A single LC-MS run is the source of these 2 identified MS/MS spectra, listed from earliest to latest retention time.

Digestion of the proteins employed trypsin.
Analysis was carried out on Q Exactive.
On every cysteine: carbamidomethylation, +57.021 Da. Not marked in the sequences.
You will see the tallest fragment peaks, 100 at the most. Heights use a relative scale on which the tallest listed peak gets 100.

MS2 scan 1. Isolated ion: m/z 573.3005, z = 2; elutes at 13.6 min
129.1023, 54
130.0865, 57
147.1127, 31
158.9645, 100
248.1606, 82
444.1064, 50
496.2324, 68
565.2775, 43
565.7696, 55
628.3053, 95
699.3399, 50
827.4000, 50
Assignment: LRGEGDAQATK
Confidence in the match: 0.98
Close rivals: none in contention
Modifications: none
Precursor mass error: +2.4 ppm
Neutral mass: 1144.586 Da
Fragment matches: 147.1127 is y1, 248.1606 is y2, 628.3053 is b6, 699.3399 is b7, 827.4000 is b8, 129.1023 is y1-H2O, 130.0865 is y1-NH3

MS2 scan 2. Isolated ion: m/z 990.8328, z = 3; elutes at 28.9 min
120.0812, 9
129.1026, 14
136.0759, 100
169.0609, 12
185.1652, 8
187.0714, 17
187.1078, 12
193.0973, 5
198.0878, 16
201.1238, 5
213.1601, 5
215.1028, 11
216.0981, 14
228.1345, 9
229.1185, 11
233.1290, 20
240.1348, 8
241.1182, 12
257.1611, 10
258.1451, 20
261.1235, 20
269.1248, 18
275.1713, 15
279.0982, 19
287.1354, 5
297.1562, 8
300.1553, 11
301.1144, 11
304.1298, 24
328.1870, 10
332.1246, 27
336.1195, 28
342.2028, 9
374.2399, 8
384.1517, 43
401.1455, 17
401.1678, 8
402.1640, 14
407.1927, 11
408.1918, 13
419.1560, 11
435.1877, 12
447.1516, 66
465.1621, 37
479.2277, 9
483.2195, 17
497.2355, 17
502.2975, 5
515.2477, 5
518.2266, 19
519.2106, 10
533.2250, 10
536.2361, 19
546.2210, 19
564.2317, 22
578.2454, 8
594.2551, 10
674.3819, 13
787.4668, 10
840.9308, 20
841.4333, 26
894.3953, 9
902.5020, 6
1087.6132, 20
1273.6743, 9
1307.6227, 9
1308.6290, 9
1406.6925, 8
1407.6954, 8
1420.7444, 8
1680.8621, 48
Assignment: EGYDVILDANTVPYFADGKDITAQVQK
Confidence in the match: 0.99
Close rivals: none in contention
Modifications: none
Precursor mass error: +3.6 ppm
Neutral mass: 2969.477 Da
Fragment matches: 275.1713 is y2, 374.2399 is y3, 502.2975 is y4, 674.3819 is y6, 787.4668 is y7, 902.5020 is y8, 1087.6132 is y10, 1273.6743 is y12, 1420.7444 is y13, 1680.8621 is y15, 840.9308 is y15 2+, 187.0714 is b2, 465.1621 is b4, 564.2317 is b5, 129.1026 is y1-H2O, 257.1611 is y2-H2O, 258.1451 is y2-NH3, 169.0609 is b2-H2O, 332.1246 is b3-H2O, 447.1516 is b4-H2O, 546.2210 is b5-H2O, 536.2361 is a5, 185.1652 is int VI-CO, 187.1078 is int DV-CO, 198.0878 is int NT-H2O, 201.1238 is int TV, 213.1601 is int VI, 215.1028 is int DV, 216.0981 is int NT, 228.1345 is int QV, 229.1185 is int LD, 233.1290 is int PY-CO, 261.1235 is int PY, 269.1248 is int ANT-H2O, 279.0982 is int YD, 287.1354 is int ANT, 300.1553 is int LDA, 301.1144 is int DAN, 328.1870 is int DVI, 336.1195 is int GYD, 342.2028 is int ILD, 402.1640 is int DANT, 408.1918 is int PYF, 435.1877 is int GYDV, 479.2277 is int PYFA, 594.2551 is int PYFAD, 120.0812 is imm. F, 136.0759 is imm. Y, 841.4333 is y15 2+ 13C